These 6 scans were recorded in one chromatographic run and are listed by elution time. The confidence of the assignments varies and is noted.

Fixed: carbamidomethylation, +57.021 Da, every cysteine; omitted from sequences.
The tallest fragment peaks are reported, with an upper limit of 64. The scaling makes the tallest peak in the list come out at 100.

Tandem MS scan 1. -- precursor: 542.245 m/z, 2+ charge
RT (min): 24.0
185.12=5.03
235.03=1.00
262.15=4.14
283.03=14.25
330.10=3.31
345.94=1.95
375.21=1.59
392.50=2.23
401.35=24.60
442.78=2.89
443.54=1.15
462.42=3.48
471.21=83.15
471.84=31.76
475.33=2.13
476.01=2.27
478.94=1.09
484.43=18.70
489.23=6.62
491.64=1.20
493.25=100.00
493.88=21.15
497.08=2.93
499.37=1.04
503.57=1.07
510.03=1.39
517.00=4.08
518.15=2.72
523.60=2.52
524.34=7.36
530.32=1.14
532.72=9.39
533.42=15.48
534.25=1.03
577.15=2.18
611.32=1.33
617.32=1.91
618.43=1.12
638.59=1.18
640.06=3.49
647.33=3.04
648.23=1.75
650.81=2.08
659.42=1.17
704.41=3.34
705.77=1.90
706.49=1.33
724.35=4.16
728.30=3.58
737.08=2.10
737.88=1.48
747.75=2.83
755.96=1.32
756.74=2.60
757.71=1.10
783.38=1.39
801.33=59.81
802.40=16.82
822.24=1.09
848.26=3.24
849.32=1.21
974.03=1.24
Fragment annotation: 185.12 b2-H3PO4; 262.15 y2; 283.03 b2; 401.35 y7++; 442.78 y8-H3PO4++; 471.21 y4-H2O; 489.23 y4; 493.25 p-H3PO4++; 497.08 b5-H3PO4; 533.42 p-H2O++; 577.15 b5-H2O; 611.32 b6-H3PO4; 704.41 y6; 724.35 b7-H3PO4; 801.33 y7; 802.40 y7 M+1
Proposed peptide: TT[Phospho]PSQNISR [confident, 98%]
Matched intensity: 68%
Protein match: Synaptonemal complex protein 1 (Sycp1, Q62209)

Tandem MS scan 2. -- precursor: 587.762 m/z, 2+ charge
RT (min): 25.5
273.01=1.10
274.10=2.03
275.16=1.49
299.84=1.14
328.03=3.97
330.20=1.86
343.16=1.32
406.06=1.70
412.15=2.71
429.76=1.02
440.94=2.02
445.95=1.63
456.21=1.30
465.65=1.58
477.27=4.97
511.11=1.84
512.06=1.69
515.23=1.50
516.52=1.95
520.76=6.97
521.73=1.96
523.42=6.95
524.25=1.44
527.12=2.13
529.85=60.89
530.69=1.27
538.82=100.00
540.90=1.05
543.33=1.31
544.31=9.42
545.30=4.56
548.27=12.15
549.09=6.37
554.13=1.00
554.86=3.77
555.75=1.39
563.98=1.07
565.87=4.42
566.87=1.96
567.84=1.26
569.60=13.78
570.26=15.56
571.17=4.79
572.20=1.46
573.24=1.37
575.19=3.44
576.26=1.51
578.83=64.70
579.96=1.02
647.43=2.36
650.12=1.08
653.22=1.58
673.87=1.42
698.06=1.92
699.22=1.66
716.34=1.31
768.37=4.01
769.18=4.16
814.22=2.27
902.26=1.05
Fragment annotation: 274.10 b3; 477.27 y4; 523.42 y10++; 538.82 p-H3PO4++; 548.27 y5; 578.83 p-H2O++; 647.43 y6; 716.34 y7-H3PO4; 769.18 b8; 814.22 y7
Proposed peptide: [Acetyl]-SGSSS[Phospho]VAAMKK [tentative, 45%]; [Acetyl]-SGSS[Phospho]SVAAMKK [tentative, 40%]; [Acetyl]-SGS[Phospho]SSVAAMKK [doubtful, 10%]
The site of the modification is ambiguous.
Protein match: Guanine nucleotide-binding protein G(I)/G(S)/G(O) subunit gamma-5 (Gng5, Q80SZ7)

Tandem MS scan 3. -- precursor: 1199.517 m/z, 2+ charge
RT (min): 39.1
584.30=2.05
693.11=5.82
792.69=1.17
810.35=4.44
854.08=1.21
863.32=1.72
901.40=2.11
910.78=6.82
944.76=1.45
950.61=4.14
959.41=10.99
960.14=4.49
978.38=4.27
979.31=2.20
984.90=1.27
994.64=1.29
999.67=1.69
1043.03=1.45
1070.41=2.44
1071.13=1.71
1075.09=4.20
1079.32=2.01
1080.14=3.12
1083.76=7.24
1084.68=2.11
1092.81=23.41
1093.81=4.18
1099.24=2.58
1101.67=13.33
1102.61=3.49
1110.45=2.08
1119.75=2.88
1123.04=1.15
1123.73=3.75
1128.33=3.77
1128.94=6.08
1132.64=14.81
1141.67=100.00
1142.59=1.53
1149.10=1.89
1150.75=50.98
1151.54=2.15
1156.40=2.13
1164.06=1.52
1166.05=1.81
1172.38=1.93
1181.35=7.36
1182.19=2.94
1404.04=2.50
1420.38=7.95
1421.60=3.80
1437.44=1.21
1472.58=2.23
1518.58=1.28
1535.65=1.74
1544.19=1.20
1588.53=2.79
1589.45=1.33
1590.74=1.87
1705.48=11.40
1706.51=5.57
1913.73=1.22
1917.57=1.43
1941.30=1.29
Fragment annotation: 584.30 y6-H3PO4; 693.11 b6; 810.35 y7; 959.41 y18++; 960.14 b9-H2O; 978.38 b9; 979.31 b9 M+1; 1079.32 b10; 1150.75 p-H3PO4++; 1156.40 y11; 1420.38 y13; 1437.44 y14-H3PO4; 1588.53 b15; 1589.45 b15 M+1; 1705.48 y16; 1706.51 y16 M+1
Proposed peptide: IVTS[Phospho]PDGLDTYSSGDKVGSS[Phospho]PR [leaning, 75%]; IVTS[Phospho]PDGLDTYSSGDKVGS[Phospho]SPR [doubtful, 20%]
The site of the modification is ambiguous.
Protein match: Coiled-coil domain-containing protein 138 (Ccdc138, Q0VF22)

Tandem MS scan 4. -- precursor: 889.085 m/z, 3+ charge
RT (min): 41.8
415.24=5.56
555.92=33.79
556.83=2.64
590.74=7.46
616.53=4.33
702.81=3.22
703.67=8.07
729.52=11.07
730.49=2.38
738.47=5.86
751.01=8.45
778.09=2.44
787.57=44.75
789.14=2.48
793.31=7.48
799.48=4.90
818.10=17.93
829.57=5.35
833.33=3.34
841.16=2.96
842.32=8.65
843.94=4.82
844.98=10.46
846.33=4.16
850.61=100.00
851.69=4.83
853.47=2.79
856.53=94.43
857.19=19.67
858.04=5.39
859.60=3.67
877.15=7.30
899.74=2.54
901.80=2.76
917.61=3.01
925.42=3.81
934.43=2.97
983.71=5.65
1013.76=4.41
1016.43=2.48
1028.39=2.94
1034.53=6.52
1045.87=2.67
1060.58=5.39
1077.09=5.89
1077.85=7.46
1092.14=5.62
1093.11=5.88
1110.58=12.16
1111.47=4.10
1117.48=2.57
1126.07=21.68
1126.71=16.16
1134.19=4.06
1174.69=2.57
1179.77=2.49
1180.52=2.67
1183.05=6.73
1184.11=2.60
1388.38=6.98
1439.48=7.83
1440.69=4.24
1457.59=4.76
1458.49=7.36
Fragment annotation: 415.24 b4; 555.92 y11++; 616.53 y6; 703.67 y13++; 729.52 b14-H3PO4++; 738.47 y15-H3PO4++; 751.01 y21+++; 778.09 b15-H3PO4++; 787.57 y15++; 818.10 b15-H2O++; 829.57 y8; 842.32 y16-H2O++; 856.53 p-H3PO4+++; 934.43 y18-H3PO4++; 983.71 y18++; 1013.76 y10; 1077.09 y21-H3PO4++; 1110.58 y11; 1111.47 y11 M+1; 1126.07 y21++; 1134.19 y22-H3PO4++; 1179.77 y12-H3PO4; 1183.05 y22++; 1457.59 b14-H3PO4
Proposed peptide: ATQNPSTS[Phospho]PQPAKS[Phospho]PPSVNSVAALR [fairly confident, 90%]; ATQNPS[Phospho]TSPQPAKS[Phospho]PPSVNSVAALR [doubtful, 5%]
The site of the modification is ambiguous.
Matched intensity: 52%
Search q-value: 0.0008
Protein match: Centriole and centriolar satellite protein OFD1 (Ofd1, Q80Z25)

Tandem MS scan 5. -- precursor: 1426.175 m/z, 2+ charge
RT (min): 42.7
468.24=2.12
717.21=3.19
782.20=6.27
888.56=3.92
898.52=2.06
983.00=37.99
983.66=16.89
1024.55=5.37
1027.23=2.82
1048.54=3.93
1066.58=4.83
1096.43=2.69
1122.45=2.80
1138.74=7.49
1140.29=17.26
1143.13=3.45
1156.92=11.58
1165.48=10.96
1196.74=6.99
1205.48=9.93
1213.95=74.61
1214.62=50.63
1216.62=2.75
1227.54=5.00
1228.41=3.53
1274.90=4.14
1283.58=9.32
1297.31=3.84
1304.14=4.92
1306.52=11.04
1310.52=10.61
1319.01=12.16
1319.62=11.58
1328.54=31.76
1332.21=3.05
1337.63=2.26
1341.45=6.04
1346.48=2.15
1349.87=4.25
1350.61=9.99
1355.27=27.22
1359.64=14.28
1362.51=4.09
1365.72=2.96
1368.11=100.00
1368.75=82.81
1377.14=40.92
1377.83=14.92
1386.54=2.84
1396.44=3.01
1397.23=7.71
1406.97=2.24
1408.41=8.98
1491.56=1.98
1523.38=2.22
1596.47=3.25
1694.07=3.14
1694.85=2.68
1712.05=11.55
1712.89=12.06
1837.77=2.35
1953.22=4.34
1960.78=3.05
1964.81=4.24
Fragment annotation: 468.24 y4; 782.20 y7; 983.00 y20++; 1066.58 y21++; 1096.43 y11-H2O; 1122.45 b10-H2O; 1140.29 b10; 1156.92 y23-H2O++ or y23-NH3++; 1165.48 y23++ or y24-H3PO4++; 1205.48 y24-H2O++ or y24-NH3++; 1213.95 y24++; 1227.54 y12; 1228.41 y12 M+1; 1283.58 b13-H3PO4; 1310.52 y13-H2O; 1328.54 y13; 1377.14 p-H3PO4++; 1523.38 b15; 1712.05 y18; 1712.89 y18 M+1; 1964.81 y20
Proposed peptide: AVSS[Phospho]PPTS[Phospho]PRPGSAATISSSASNIVPPR [fairly confident, 90%]; AVS[Phospho]SPPTS[Phospho]PRPGSAATISSSASNIVPPR [doubtful, 5%]
The site of the modification is ambiguous.
Matched intensity: 40%
Protein match: Signal recognition particle subunit SRP72 (Srp72, F8VQC1)

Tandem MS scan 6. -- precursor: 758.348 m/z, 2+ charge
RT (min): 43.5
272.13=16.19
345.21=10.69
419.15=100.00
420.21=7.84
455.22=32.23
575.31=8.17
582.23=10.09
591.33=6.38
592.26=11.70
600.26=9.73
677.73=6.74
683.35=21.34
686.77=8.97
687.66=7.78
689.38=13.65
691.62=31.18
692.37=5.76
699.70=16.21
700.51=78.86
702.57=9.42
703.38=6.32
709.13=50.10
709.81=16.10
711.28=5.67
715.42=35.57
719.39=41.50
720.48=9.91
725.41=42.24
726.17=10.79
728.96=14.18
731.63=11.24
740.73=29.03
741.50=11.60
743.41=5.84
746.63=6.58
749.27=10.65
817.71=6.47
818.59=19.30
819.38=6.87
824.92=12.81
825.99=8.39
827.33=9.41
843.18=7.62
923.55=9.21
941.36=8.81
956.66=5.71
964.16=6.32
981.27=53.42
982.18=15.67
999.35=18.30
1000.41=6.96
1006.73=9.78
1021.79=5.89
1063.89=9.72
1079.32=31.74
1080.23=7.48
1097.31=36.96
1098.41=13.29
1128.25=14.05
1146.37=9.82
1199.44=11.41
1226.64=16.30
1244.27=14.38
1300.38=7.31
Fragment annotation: 272.13 y2; 345.21 y6++; 419.15 y3; 420.21 y3 M+1; 575.31 y5; 591.33 y10-H2O++; 600.26 b6-H3PO4 or y10++; 689.38 y6; 709.13 p-H3PO4++; 749.27 p-H2O++; 827.33 b7; 843.18 b8-H3PO4; 941.36 b8; 981.27 b9-NH3; 982.18 b9-NH3 M+1; 999.35 b10-H3PO4; 1079.32 b10-H2O; 1097.31 b10; 1146.37 b11-H3PO4; 1199.44 y10; 1244.27 b11; 1300.38 y11
Proposed peptide: SQTTS[Phospho]LENGVFPR [fairly confident, 85%]; something else [doubtful, 15%]
Matched intensity: 42%
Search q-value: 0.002
Protein match: Folliculin-interacting protein 1 (Fnip1, Q68FD7)

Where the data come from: Derived from Mus musculus. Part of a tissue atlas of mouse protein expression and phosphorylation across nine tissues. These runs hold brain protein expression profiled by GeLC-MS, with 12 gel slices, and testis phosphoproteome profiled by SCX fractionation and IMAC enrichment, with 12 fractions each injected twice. Sample details: run type: fraction series; material: testis; extract: phosphopeptides, SCX-IMAC enrichment; fraction: 4. For digestion, trypsin was used. For these measurements the instrument was LTQ Orbitrap and fragmentation was done by CID. MS2 resolution: low (0.5 m/z tolerance).